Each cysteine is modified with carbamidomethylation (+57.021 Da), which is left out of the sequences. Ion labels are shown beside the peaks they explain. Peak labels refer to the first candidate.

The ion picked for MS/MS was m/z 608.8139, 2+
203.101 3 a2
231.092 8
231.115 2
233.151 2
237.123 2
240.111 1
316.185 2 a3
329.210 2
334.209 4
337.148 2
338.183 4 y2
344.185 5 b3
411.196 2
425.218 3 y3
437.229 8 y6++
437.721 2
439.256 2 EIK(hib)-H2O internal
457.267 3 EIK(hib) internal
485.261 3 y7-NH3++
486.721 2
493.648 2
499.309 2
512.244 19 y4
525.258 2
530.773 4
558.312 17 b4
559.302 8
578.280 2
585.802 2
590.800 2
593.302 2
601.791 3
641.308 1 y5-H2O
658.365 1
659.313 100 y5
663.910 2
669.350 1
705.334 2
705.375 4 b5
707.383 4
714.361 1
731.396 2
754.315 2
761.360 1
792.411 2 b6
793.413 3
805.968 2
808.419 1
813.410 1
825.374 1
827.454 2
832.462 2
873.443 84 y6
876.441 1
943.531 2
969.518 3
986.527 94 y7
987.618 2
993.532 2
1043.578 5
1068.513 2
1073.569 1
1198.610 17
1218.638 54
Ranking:
1. TEIK(hib)FSSYR: fairly high
PTMs: hydroxyisobutyrylation on K4
Theoretical neutral mass: 1215.6136 Da
Precursor mass error: -0.3 ppm
Bonds covered: 6 of 8
Protein match: Prostaglandin E synthase 2 (Ptges2, Q8BWM0)
Residues: 137-145
Neutral mass: 1215.613 Da
Stretches of unproven order: T1-E2, Y8-R9

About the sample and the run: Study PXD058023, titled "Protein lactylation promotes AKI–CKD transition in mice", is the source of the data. Sampled organism(s): Mus musculus. Recorded for this sample: material: kidney. enzyme=trypsin. Run on timsTOF Pro. Multiply charged fragments may be listed at their singly charged m/z, since the data were charge-deconvoluted.